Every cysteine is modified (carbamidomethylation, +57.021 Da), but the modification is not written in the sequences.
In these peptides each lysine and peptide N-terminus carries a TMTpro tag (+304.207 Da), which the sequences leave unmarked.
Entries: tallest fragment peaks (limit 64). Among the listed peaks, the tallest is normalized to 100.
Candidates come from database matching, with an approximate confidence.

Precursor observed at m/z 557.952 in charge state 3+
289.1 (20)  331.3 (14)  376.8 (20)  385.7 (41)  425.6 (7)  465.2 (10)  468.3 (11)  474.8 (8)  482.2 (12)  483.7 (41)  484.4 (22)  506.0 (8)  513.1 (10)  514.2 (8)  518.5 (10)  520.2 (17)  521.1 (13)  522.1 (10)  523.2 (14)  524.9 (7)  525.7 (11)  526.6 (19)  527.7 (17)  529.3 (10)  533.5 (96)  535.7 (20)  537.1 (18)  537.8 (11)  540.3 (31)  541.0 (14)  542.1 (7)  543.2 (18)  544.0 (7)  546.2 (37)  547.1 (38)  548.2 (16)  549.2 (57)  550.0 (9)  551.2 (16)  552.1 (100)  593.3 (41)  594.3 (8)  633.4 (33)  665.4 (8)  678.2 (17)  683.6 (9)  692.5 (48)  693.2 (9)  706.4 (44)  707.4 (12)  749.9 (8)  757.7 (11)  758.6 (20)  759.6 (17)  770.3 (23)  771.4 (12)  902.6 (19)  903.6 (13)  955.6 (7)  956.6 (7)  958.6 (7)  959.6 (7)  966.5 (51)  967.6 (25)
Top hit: CQIPVHSQENR
Match probability: 99%
Modified residues: only the fixed ones; Molecular formula: C63[13C]7H115N21[15N]2O22S; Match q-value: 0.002; Protein's organism: Homo sapiens
Assigned peaks:
289.1,y2+
385.7,y6++
465.2,b1+
474.8,y8-H2O++
483.7,y8++
520.2,b6++
529.3,y4-NH3+
540.3,y9++
546.2,y4+
552.1,precursor-H2O+++
593.3,b2+
594.3,b2+ isotope
633.4,y5+
692.5,b9++
706.4,b3+
707.4,b3+ isotope
749.9,b10++
770.3,y6+
771.4,y6+ isotope
902.6,b5+
903.6,b5+ isotope
966.5,y8+
967.6,y8+ isotope

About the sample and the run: Source species: Homo sapiens. Experimental condition: strain: HEK293A; material: cells; extract: streptavidin pulldown of biotinylated proteins; multiplexed conditions: Galphaq(Q209L)-TurboID, Galphaq(wild type)-TurboID, TurboID-CaaX control. Cleaved with trypsin. The measurements used Orbitrap Fusion as the mass spectrometer and CID for fragmentation. Fragment masses are of low resolution, good to about 0.5 m/z.